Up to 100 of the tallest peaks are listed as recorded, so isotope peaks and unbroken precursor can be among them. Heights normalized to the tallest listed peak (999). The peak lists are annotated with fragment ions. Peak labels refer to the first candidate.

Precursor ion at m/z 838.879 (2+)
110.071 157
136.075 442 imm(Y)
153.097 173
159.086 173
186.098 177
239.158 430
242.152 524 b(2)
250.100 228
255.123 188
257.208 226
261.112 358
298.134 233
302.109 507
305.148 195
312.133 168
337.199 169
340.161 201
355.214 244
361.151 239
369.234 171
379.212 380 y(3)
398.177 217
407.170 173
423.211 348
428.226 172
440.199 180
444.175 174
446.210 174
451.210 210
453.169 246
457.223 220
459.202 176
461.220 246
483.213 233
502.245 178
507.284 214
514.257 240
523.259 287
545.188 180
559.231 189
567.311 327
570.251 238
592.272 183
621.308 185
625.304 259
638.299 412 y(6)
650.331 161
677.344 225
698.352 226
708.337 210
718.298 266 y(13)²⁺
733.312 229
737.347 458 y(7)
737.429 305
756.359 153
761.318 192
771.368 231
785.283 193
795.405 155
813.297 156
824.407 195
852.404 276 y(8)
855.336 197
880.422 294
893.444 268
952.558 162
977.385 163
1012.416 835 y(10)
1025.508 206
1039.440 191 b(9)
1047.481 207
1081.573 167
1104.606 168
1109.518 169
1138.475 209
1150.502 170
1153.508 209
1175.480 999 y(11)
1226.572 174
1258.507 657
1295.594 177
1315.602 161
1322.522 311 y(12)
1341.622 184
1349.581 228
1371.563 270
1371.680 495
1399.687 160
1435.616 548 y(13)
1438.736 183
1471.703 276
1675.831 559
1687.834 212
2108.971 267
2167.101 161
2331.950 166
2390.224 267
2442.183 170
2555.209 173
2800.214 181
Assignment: IQIM(ox)YGCDVGSDGRF (near certain, 99%)
Formula: C71H109N19O24S2
Intensity explained: 22%
Backbone bonds with an ion: 8 of 14
Protein match: HLA class I histocompatibility antigen, A alpha chain (HLA-A, P04439)
Location: 119-133
Protein's organism: Homo sapiens

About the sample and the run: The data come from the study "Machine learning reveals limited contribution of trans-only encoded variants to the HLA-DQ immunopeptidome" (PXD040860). The biological material was derived from Homo sapiens. Data were acquired on peptides that had not been treated with a protease. The instrument in this experiment was TripleTOF 5600.